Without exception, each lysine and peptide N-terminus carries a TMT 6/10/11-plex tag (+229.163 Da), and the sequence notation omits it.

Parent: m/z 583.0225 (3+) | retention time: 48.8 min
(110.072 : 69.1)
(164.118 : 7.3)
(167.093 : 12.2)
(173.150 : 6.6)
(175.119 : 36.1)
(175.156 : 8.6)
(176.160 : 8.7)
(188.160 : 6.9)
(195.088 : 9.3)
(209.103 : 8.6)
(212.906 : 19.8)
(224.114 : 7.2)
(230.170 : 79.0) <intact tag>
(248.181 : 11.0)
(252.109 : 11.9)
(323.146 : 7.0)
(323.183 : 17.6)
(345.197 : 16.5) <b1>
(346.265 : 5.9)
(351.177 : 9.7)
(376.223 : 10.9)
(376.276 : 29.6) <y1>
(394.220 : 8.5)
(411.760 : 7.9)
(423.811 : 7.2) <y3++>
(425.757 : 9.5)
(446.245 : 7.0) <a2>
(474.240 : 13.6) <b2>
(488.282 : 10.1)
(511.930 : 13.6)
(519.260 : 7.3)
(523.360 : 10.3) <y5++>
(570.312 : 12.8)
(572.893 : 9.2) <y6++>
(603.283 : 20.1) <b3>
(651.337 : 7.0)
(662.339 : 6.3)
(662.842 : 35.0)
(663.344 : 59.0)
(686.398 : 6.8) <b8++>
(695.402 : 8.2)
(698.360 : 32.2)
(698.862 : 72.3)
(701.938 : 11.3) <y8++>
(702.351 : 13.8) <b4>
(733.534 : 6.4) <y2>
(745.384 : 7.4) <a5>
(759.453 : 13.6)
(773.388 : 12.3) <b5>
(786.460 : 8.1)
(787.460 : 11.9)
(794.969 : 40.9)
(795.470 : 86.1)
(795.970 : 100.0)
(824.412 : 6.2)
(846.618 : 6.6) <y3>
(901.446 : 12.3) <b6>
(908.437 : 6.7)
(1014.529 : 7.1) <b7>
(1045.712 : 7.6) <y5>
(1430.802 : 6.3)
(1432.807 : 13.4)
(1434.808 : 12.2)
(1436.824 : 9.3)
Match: DEEVAQLKK (confident, 99%)
Molecular formula: C69[13C]12H138N15[15N]3O23; Calculated monoisotopic mass: 1746.0496 Da; Matched intensity: 24%; From protein: L-lactate dehydrogenase (LDHB, A0A3Q2LJK9)

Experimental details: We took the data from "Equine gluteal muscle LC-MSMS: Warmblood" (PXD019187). The sample under study is from Equus caballus. Sample conditions: strain: Warmblood; material: gluteus medius muscle; mixed groups: myofibrillar myopathy and control horses in one TMT10 set; extract: RIPA buffer protein extract, tryptic peptides. Protease used: trypsin. Spectra were acquired on Q Exactive HF.